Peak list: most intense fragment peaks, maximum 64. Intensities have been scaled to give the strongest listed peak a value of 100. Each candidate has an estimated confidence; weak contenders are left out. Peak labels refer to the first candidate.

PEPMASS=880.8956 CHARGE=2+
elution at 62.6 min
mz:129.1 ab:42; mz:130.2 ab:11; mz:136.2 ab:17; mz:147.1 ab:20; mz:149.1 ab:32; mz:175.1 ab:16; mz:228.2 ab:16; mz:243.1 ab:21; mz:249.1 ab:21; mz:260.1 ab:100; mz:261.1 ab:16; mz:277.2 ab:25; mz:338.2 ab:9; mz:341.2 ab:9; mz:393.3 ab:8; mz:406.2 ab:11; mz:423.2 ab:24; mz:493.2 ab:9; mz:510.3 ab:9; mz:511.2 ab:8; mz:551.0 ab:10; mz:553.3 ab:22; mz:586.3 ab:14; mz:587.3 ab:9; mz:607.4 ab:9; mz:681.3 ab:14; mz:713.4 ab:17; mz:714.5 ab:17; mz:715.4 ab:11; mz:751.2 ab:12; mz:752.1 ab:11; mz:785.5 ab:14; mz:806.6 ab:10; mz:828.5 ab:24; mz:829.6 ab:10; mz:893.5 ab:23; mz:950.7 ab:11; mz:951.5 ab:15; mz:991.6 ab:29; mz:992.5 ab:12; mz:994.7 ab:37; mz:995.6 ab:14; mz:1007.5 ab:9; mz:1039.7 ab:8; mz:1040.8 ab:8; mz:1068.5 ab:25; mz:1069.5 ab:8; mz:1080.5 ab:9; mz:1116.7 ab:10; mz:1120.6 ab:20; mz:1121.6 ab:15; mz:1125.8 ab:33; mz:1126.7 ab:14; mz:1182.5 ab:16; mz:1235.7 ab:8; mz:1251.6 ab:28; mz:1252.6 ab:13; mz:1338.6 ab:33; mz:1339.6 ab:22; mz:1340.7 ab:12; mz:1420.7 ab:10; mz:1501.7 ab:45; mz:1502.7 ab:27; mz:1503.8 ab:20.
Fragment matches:
  129.1 y1-H2O
  136.2 Imm-Y
  147.1 y1
  243.1 b2-NH3
  260.1 b2
  406.2 b3-NH3 or y3
  423.2 b3
  493.2 b4-NH3
  510.3 b4
  553.3 y4
  681.3 y5
  828.5 y6
  829.6 y6 13C
  991.6 y7
  992.5 y7 13C
  1080.5 b8
  1120.6 y8
  1121.6 y8 13C
  1251.6 y9
  1252.6 y9 13C
  1338.6 y10
  1339.6 y10 13C
  1501.7 y11
  1502.7 y11 13C
Shortlist:
#1 MQYSMEYFQFMKK (0.99)
PTMs: none | Matched intensity: 50% | Backbone bonds with an ion: 9 of 12 | From protein: Ubiquitin carboxyl-terminal hydrolase 9X (USP9X, Q93008) | Residues: 2003-2015 | Residues whose order the peaks leave open: M1-Q2, F10-K12

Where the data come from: Derived from Homo sapiens. Sample conditions: strain: HEK; material: cell lysate; extract: GFP-Trap immunoprecipitation, on-bead trypsin/LysC digest; time: 2 days after transfection. Peptides were produced with trypsin as the protease. These are HCD spectra acquired on Orbitrap Fusion. Low-resolution MS/MS; allow 0.5 m/z on fragment masses.